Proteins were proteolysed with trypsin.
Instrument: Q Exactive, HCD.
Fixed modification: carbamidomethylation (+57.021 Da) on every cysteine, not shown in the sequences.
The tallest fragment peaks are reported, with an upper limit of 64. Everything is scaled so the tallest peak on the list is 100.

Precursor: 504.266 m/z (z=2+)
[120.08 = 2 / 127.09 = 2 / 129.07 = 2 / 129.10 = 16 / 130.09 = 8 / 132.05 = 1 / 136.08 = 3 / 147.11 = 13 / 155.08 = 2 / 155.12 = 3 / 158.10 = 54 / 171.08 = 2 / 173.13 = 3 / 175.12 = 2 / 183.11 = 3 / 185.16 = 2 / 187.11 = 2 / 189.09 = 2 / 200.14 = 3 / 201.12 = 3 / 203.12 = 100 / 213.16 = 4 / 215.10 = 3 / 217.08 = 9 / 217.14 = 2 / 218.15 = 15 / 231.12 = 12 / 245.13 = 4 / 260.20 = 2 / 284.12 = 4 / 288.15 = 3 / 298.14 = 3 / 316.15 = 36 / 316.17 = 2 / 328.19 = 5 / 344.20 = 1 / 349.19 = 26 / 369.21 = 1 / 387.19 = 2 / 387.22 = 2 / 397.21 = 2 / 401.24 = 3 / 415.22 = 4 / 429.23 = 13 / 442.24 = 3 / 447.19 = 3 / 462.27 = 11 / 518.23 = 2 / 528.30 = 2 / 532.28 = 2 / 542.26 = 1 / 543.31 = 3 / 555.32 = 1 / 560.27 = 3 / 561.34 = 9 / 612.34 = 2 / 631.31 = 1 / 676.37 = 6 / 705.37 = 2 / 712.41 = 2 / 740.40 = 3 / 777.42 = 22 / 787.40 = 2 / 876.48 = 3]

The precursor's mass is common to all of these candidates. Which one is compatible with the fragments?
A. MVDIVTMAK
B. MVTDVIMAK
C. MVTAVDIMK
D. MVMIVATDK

B - MVTDVIMAK. b and y ions matched to peaks: 6 for A, 10 for B, 5 for C and 4 for D.

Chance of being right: 0.99
Fragment matches: 129.10 (y1-H2O); 130.09 (y1-NH3); 147.11 (y1); 185.16 (int. VI-CO); 187.11 (int. DV-CO); 189.09 (int. TD-CO); 200.14 (y2-H2O); 201.12 (y2-NH3); 203.12 (a2); 213.16 (int. VI); 215.10 (int. DV); 217.08 (int. TD); 217.14 (int. IM-CO); 218.15 (y2); 231.12 (b2); 245.13 (int. IM); 298.14 (int. VTD-H2O); 316.15 (int. VTD); 316.17 (int. IMA); 328.19 (int. DVI); 344.20 (int. VIM); 349.19 (y3); 415.22 (int. VTDV); 429.23 (int. TDVI); 447.19 (b4); 462.27 (y4); 561.34 (y5); 676.37 (y6); 777.42 (y7); 876.48 (y8)